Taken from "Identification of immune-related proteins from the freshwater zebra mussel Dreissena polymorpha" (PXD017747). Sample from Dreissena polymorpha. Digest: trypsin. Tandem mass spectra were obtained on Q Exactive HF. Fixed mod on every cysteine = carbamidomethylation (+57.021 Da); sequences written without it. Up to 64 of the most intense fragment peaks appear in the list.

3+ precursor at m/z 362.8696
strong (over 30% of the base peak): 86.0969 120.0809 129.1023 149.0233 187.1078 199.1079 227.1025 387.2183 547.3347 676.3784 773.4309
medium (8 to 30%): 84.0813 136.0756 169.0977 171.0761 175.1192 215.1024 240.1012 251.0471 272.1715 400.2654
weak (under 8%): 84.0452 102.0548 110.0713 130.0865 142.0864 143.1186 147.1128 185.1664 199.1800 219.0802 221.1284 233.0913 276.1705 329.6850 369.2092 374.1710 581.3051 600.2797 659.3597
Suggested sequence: VDVPEFKPR, probability 0.99
Molecular formula: C50H79N13O14; Theoretical neutral mass: 1085.5869 Da; Error: +0.0 ppm; Intensity explained: 66%; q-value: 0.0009; From protein: E1 ubiquitin-activating enzyme (DPMN_121144, A0A9D4JP70); Species: Dreissena polymorpha; Residues whose order the peaks leave open: V1-D2
Ion assignments: 387.2183 is y6++; 187.1078 is a2; 547.3347 is y4; 773.4309 is y6; 120.0809 is imm F; 676.3784 is y5; 227.1025 is int PE; 199.1079 is int PE-CO; 272.1715 is y2; 175.1192 is y1; 215.1024 is b2; 84.0813 is imm K-NH3; 400.2654 is y3; 329.6850 is y5-H2O++; 276.1705 is int FK; 374.1710 is int PEF; 102.0548 is imm E; 84.0452 is imm E-H2O